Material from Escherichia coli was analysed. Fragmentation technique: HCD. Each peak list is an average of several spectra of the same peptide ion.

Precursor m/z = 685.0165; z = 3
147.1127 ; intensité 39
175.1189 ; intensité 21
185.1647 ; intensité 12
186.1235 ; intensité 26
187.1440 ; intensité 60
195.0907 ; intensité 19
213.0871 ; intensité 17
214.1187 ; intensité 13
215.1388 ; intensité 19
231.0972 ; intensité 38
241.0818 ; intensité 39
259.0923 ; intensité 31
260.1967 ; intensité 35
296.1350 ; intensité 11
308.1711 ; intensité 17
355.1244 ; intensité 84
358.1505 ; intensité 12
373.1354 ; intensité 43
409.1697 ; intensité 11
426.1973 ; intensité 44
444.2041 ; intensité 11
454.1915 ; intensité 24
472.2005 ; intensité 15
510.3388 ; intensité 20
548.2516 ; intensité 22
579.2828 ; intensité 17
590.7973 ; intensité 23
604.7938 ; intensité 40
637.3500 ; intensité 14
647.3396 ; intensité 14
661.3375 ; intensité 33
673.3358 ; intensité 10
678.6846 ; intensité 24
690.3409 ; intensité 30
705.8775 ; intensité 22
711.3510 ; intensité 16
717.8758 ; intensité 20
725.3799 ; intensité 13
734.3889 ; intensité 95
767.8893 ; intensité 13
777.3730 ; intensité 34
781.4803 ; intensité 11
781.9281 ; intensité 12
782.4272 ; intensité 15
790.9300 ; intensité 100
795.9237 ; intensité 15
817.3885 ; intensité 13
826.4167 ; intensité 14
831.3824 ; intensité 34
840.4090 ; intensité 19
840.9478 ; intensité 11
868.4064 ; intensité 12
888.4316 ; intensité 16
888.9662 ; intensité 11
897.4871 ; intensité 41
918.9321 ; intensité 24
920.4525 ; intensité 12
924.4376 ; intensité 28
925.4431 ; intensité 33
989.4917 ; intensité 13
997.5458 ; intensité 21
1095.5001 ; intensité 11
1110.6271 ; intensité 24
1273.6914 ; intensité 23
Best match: EEN[Deamidated]VIGHYITDRDHIIK, probability 99%
Modifications: deamidation on N3
Calculated monoisotopic mass: 2052.0276 Da
Share of listed intensity explained: 43%
Peak identities:
147.1127 ; intensité 39 y1
175.1189 ; intensité 21 ?
185.1647 ; intensité 12 ?
186.1235 ; intensité 26 ?
187.1440 ; intensité 60 y3 2+
195.0907 ; intensité 19 internal GH
213.0871 ; intensité 17 ?
214.1187 ; intensité 13 ?
215.1388 ; intensité 19 internal IT
231.0972 ; intensité 38 a2
241.0818 ; intensité 39 b2-H2O
259.0923 ; intensité 31 b2
260.1967 ; intensité 35 y2
296.1350 ; intensité 11 ?
308.1711 ; intensité 17 internal IGH
355.1244 ; intensité 84 ?
358.1505 ; intensité 12 internal GHY
373.1354 ; intensité 43 ?
409.1697 ; intensité 11 ?
426.1973 ; intensité 44 ?
444.2041 ; intensité 11 ?
454.1915 ; intensité 24 ?
472.2005 ; intensité 15 ?
510.3388 ; intensité 20 y4
548.2516 ; intensité 22 ?
579.2828 ; intensité 17 b10 2+
590.7973 ; intensité 23 ?
604.7938 ; intensité 40 ?
637.3500 ; intensité 14 y10 2+
647.3396 ; intensité 14 ?
661.3375 ; intensité 33 ?
673.3358 ; intensité 10 ?
678.6846 ; intensité 24 ?
690.3409 ; intensité 30 ?
705.8775 ; intensité 22 y11 2+
711.3510 ; intensité 16 ?
717.8758 ; intensité 20 ?
725.3799 ; intensité 13 y12-H2O 2+
734.3889 ; intensité 95 y12 2+
767.8893 ; intensité 13 ?
777.3730 ; intensité 34 ?
781.4803 ; intensité 11 ?
781.9281 ; intensité 12 y13-H2O 2+
782.4272 ; intensité 15 y13-H2O 2+ 13C
790.9300 ; intensité 100 y13 2+
795.9237 ; intensité 15 ?
817.3885 ; intensité 13 ?
826.4167 ; intensité 14 ?
831.3824 ; intensité 34 ?
840.4090 ; intensité 19 ?
840.9478 ; intensité 11 ?
868.4064 ; intensité 12 ?
888.4316 ; intensité 16 ?
888.9662 ; intensité 11 y15-H2O 2+
897.4871 ; intensité 41 ?
918.9321 ; intensité 24 ?
920.4525 ; intensité 12 ?
924.4376 ; intensité 28 ?
925.4431 ; intensité 33 ?
989.4917 ; intensité 13 ?
997.5458 ; intensité 21 y8
1095.5001 ; intensité 11 ?
1110.6271 ; intensité 24 y9
1273.6914 ; intensité 23 y10